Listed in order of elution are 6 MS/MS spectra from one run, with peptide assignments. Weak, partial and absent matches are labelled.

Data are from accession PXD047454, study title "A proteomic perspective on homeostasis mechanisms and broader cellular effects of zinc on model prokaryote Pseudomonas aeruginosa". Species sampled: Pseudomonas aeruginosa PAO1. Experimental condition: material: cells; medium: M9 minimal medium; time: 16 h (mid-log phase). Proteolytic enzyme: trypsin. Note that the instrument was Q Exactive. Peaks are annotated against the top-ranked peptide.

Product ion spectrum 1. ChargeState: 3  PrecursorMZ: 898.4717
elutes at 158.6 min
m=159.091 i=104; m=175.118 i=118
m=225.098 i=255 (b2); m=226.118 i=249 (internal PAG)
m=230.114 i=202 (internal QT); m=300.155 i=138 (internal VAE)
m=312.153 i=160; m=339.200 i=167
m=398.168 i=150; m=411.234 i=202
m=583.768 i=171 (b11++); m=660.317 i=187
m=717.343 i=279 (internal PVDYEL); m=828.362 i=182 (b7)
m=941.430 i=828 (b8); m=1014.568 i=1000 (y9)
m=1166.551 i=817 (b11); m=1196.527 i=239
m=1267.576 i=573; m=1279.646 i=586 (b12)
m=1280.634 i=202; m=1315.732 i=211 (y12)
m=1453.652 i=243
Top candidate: SHPVDYELPAGIVAETPSQTDILIK
Confidence: very likely
Calculated mass: 2692.3960 Da
Protein: Large ribosomal subunit protein uL6 (rplF, Q9HWF0)
Position in protein: 110-134
Neutral mass: 2692.393 Da
Cleavage: one end was not made by the enzyme
Order taken from the database: S1-H2, P3-E7, P9-G11, A14-T16, P17-K25

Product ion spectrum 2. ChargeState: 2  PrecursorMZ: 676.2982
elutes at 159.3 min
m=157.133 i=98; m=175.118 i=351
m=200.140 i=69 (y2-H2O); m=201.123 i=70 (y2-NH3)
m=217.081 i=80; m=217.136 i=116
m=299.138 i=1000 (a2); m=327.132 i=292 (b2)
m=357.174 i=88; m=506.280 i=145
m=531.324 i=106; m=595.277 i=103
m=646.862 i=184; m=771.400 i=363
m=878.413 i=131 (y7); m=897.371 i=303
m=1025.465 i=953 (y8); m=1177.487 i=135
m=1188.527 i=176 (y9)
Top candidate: YYFTENFFAK, carrying a sodium ion in place of a proton (+21.982 Da) at an undetermined site
Confidence: toss-up
Neutral mass: 1350.582 Da

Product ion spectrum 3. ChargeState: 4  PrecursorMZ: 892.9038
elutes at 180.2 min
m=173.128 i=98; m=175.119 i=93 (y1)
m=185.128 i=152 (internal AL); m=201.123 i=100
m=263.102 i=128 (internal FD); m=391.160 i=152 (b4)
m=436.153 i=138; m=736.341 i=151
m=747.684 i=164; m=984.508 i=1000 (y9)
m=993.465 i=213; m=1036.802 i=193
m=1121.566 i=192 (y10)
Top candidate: AGFDAEDVAAHWQQIC[Carbamidomethyl]DFENAAHPADNVEALR isolated at M+1
Confidence: toss-up
Neutral mass: 3567.586 Da (M+1 peak)

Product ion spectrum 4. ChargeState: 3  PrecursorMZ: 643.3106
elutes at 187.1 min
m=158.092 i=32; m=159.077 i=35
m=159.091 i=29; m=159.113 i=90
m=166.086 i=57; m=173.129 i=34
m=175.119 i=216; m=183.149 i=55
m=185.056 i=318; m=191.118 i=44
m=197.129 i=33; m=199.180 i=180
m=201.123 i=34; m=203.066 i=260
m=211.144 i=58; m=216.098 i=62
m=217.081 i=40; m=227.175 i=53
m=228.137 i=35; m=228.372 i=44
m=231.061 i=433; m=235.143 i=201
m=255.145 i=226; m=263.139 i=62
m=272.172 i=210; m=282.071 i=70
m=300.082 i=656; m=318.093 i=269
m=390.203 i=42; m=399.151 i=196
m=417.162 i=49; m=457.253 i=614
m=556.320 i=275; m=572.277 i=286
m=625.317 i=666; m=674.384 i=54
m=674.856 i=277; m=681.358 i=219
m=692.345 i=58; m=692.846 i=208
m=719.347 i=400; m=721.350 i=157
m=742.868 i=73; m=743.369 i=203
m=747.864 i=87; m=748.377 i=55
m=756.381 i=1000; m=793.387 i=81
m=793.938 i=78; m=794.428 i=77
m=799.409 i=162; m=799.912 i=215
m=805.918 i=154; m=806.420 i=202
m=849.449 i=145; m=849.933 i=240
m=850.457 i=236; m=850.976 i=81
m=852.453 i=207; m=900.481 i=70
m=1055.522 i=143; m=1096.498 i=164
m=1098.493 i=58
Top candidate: no peptide assigned
Neutral mass: 1926.910 Da

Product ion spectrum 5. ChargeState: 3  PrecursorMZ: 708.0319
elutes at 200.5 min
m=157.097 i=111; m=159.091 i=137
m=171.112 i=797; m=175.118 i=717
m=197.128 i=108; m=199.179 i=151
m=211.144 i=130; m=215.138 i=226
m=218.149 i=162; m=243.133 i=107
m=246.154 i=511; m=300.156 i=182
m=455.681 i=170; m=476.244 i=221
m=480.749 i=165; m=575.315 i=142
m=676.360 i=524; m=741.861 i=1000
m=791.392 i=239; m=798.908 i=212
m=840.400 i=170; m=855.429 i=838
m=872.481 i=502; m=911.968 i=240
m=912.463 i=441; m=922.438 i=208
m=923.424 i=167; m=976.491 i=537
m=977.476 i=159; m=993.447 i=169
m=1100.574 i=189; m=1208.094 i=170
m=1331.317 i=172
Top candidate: no reliable match
Neutral mass: 2121.074 Da

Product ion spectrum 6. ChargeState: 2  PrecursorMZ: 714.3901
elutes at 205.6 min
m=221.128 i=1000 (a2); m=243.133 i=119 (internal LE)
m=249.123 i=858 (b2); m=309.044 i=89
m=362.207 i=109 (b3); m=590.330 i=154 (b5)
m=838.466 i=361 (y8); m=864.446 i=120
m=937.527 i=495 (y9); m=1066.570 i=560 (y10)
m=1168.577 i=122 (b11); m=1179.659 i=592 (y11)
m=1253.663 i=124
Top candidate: TFLEVVAESLGLK + a sodium ion in place of a proton (+21.982 Da) (site open)
Confidence: toss-up
Neutral mass: 1426.766 Da